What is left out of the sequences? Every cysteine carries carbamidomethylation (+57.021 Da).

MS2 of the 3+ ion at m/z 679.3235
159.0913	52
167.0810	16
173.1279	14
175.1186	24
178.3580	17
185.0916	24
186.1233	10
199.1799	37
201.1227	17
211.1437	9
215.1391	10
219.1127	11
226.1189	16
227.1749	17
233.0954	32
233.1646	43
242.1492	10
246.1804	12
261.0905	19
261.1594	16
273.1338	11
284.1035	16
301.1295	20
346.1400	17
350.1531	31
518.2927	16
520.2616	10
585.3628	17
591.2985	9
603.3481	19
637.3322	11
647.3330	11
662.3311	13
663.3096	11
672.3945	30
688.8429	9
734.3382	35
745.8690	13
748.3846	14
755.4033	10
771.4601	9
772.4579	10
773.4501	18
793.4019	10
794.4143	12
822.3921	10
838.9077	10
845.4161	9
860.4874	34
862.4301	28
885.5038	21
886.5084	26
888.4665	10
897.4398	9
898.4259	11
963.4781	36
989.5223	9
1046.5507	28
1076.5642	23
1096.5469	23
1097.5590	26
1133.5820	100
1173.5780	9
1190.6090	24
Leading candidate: EMVWNWNLTNTEGEGKK, 0.99
Modifications: none | Formula: C89H134N24O29S | Intensity explained: 25% | Residues the ladder does not order: E1-M2, G13-K17
Assignments:
159.0913	52 [imm W]
167.0810	16 [n/a]
173.1279	14 [n/a]
175.1186	24 [n/a]
178.3580	17 [n/a]
185.0916	24 [n/a]
186.1233	10 [n/a]
199.1799	37 [n/a]
201.1227	17 [n/a]
211.1437	9 [n/a]
215.1391	10 [n/a]
219.1127	11 [n/a]
226.1189	16 [n/a]
227.1749	17 [n/a]
233.0954	32 [a2]
233.1646	43 [n/a]
242.1492	10 [n/a]
246.1804	12 [n/a]
261.0905	19 [b2]
261.1594	16 [n/a]
273.1338	11 [n/a]
284.1035	16 [n/a]
301.1295	20 [n/a]
346.1400	17 [n/a]
350.1531	31 [n/a]
518.2927	16 [y5]
520.2616	10 [n/a]
585.3628	17 [n/a]
591.2985	9 [n/a]
603.3481	19 [n/a]
637.3322	11 [n/a]
647.3330	11 [y6]
662.3311	13 [n/a]
663.3096	11 [n/a]
672.3945	30 [n/a]
688.8429	9 [y12^2+]
734.3382	35 [n/a]
745.8690	13 [y13^2+]
748.3846	14 [y7]
755.4033	10 [n/a]
771.4601	9 [n/a]
772.4579	10 [n/a]
773.4501	18 [n/a]
793.4019	10 [n/a]
794.4143	12 [n/a]
822.3921	10 [n/a]
838.9077	10 [y14^2+]
845.4161	9 [y8-17]
860.4874	34 [n/a]
862.4301	28 [y8]
885.5038	21 [n/a]
886.5084	26 [n/a]
888.4665	10 [n/a]
897.4398	9 [n/a]
898.4259	11 [n/a]
963.4781	36 [y9]
989.5223	9 [n/a]
1046.5507	28 [n/a]
1076.5642	23 [y10]
1096.5469	23 [n/a]
1097.5590	26 [n/a]
1133.5820	100 [n/a]
1173.5780	9 [y11-17]
1190.6090	24 [y11]

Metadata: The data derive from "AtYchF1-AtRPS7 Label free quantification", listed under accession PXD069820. The specimen is from Arabidopsis thaliana. Proteolysis was carried out with trypsin. Peptides were fragmented with HCD and the spectra were recorded on Orbitrap Fusion Lumos.